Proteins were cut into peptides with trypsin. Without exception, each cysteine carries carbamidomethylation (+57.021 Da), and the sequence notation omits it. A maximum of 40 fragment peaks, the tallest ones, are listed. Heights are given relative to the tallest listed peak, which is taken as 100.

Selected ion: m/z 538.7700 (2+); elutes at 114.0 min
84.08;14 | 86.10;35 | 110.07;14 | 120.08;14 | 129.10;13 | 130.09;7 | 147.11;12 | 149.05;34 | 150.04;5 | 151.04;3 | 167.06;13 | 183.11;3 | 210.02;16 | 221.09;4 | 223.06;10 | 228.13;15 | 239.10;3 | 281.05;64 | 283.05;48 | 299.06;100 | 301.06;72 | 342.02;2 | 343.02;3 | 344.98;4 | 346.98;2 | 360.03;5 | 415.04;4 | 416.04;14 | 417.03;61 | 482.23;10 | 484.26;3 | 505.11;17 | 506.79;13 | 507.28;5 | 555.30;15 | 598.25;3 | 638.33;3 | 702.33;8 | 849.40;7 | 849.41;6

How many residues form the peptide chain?
9 amino acid residues.

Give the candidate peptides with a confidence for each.
INFM[Oxidation]ATHAR, probability 99%

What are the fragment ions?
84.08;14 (n/a) | 86.10;35 (L/I immonium) | 110.07;14 (H immonium) | 120.08;14 (F immonium) | 129.10;13 (n/a) | 130.09;7 (n/a) | 147.11;12 (n/a) | 149.05;34 (n/a) | 150.04;5 (n/a) | 151.04;3 (n/a) | 167.06;13 (n/a) | 183.11;3 (n/a) | 210.02;16 (n/a) | 221.09;4 (n/a) | 223.06;10 (n/a) | 228.13;15 (b(2)) | 239.10;3 (n/a) | 281.05;64 (n/a) | 283.05;48 (n/a) | 299.06;100 (n/a) | 301.06;72 (n/a) | 342.02;2 (n/a) | 343.02;3 (n/a) | 344.98;4 (n/a) | 346.98;2 (n/a) | 360.03;5 (n/a) | 415.04;4 (n/a) | 416.04;14 (n/a) | 417.03;61 (n/a) | 482.23;10 (y(8)^2+) | 484.26;3 (y(4)) | 505.11;17 (n/a) | 506.79;13 (n/a) | 507.28;5 (n/a) | 555.30;15 (y(5)) | 598.25;3 (n/a) | 638.33;3 (y(6)-CH4SO) | 702.33;8 (y(6)) | 849.40;7 (n/a) | 849.41;6 (y(7))

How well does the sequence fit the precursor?
The m/z should be 538.7689 in theory, so the error is +2.0 ppm.

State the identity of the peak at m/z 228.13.
The peak at m/z 228.13 belongs to b(2), i.e. the first 2 residues (IN), charge 1+.